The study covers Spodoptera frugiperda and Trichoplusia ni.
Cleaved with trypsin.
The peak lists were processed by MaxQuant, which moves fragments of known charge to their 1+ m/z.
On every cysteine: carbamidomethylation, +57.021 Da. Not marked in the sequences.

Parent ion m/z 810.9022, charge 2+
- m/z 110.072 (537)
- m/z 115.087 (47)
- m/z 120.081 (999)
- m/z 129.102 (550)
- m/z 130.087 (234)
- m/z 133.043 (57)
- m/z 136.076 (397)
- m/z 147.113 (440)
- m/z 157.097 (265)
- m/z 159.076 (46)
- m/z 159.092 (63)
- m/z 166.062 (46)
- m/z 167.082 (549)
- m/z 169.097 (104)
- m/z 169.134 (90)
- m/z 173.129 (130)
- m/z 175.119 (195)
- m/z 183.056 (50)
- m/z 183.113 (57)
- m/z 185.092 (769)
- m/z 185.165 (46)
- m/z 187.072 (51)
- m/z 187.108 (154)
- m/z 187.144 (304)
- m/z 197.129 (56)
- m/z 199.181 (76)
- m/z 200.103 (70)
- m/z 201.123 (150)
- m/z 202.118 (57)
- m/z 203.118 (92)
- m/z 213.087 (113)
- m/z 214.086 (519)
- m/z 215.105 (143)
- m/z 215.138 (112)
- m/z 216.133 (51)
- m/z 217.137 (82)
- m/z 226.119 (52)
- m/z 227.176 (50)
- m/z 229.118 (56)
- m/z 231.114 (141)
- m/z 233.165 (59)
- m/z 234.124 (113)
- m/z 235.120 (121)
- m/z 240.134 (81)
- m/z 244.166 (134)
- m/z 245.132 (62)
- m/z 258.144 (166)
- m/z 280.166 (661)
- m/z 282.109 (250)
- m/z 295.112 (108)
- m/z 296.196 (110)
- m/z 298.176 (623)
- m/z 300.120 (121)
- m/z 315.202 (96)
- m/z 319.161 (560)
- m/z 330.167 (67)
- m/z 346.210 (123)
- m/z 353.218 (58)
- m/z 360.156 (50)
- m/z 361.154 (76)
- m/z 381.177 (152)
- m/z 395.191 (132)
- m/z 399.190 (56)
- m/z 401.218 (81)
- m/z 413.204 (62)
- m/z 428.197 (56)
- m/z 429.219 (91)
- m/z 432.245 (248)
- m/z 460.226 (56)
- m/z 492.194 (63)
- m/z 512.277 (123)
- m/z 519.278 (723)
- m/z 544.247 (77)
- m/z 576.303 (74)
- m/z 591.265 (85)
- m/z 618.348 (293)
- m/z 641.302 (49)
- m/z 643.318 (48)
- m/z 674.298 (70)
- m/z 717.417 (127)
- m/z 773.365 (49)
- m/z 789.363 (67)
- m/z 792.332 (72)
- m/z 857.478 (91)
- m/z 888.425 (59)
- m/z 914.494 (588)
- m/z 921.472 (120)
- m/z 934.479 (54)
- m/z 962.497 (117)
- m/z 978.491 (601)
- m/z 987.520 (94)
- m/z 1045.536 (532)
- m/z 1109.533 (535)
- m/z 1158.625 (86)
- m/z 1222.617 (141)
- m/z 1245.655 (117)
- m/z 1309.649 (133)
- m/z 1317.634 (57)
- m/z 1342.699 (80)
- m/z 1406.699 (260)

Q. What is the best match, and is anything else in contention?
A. VDPSLMGGM(ox)VVSIGDK
Certainty: 99%

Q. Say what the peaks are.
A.
ion	m/z
y1-H2O	129.10
y1-NH3	130.09
y1	147.11
a2	187.11
b2	215.11
internal SIG-H2O	240.13
internal SIG	258.14
internal PSL-H2O	280.17
internal DPS-H2O	282.11
internal PSL	298.18
internal DPS	300.12
y3	319.16
internal GGM(ox)V	361.15
b4-H2O	381.18
b4	399.19
internal DPSL	413.20
internal PSLM	429.22
y4	432.25
b5	512.28
y5	519.28
y6	618.35
b6	643.32
y7	717.42
y9-CH4SO	857.48
y10-CH4SO	914.49
y9	921.47
y10	978.49
y11-CH4SO	1045.54
y11	1109.53
y12-CH4SO	1158.63
y12	1222.62
y13-CH4SO	1245.66
y13	1309.65
y14-CH4SO	1342.70
y14	1406.70

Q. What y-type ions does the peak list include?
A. y1, y3, y4, y5, y6, y7, y9, y10, y11, y12, y13 and y14.